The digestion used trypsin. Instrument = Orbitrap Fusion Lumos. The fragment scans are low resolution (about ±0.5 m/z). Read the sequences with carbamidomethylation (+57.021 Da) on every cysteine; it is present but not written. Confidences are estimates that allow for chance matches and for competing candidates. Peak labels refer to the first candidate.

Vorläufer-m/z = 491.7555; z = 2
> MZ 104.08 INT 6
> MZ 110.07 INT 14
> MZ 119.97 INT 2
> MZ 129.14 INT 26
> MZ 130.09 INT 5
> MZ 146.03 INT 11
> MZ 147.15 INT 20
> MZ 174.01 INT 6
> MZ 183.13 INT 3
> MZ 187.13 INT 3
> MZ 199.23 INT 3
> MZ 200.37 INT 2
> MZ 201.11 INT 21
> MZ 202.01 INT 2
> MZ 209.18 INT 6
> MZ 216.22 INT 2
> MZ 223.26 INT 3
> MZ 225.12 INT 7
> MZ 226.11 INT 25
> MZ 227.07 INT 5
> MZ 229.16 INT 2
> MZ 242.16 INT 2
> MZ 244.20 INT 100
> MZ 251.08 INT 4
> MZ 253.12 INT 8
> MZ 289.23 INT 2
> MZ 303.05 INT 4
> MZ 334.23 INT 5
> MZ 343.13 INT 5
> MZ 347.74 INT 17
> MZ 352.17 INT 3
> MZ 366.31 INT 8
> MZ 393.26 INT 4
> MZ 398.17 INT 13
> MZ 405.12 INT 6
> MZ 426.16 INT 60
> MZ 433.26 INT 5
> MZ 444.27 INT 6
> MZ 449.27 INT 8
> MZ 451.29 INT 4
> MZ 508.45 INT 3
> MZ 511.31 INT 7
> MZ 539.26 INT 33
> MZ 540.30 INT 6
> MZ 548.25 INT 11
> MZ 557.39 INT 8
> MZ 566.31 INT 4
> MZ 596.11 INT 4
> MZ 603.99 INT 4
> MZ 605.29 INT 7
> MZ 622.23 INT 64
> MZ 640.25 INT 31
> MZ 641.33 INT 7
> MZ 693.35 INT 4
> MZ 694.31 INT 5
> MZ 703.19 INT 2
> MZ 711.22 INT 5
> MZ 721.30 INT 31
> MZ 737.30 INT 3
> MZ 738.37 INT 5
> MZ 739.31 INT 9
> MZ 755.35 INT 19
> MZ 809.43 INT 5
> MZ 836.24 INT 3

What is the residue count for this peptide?
The peptide is 8 residues long.

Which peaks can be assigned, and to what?
immonium M: 104.08
immonium H: 110.07
y1-H2O: 129.14
a1: 146.03
y1: 147.15
b1: 174.01
y2-H2O: 226.11
y2: 244.20
b2: 289.23
y6 2+: 347.74
a3: 398.17
b3: 426.16
y4: 444.27
b4: 539.26
y5: 557.39
b5-H2O: 622.23
b5: 640.25
b5 M+1: 641.33
b6-H2O: 721.30
b6: 739.31
y7: 809.43

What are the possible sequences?
[Acetyl]-MDHITVPK, confident

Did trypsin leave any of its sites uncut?
None were missed.

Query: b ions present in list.
b1, b2, b3, b4, b5 and b6.